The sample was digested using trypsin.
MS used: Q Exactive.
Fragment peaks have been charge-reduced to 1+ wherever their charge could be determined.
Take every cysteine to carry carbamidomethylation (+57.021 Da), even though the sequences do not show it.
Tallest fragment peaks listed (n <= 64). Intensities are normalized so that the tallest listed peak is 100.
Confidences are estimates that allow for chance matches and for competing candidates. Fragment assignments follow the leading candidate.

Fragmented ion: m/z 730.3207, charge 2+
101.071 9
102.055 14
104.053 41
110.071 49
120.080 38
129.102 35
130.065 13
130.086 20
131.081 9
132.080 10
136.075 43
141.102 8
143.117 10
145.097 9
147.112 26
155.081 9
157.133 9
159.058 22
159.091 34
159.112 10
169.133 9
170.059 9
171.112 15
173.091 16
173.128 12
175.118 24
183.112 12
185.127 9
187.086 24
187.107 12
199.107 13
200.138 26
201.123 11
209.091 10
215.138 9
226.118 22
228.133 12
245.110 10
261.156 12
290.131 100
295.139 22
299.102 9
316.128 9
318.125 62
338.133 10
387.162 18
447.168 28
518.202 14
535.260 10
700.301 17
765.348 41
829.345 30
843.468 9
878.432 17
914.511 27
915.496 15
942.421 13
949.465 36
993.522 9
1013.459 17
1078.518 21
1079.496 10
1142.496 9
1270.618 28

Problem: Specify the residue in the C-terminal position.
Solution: It is arginine (R).

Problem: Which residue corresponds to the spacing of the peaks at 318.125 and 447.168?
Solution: The match is glutamate (E): gap 129.043, residue mass 129.043.

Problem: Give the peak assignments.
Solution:
a2: 290.131
b2: 318.125
imm(Y): 136.075
imm(M): 104.053
y6-CH4SO: 765.348
y8-CH4SO: 949.465
imm(W): 159.091
y6: 829.345
b3: 447.168
y1: 175.118
internal WEA: 387.162
y7-CH4SO: 878.432
y5: 700.301
y8: 1013.459
b4: 518.202
imm(E): 102.055
y7: 942.421
y4-CH4SO: 535.260
y9: 1142.496

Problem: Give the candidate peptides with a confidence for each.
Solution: {"MWEAIETYM[+15.9949]NR": "confident"}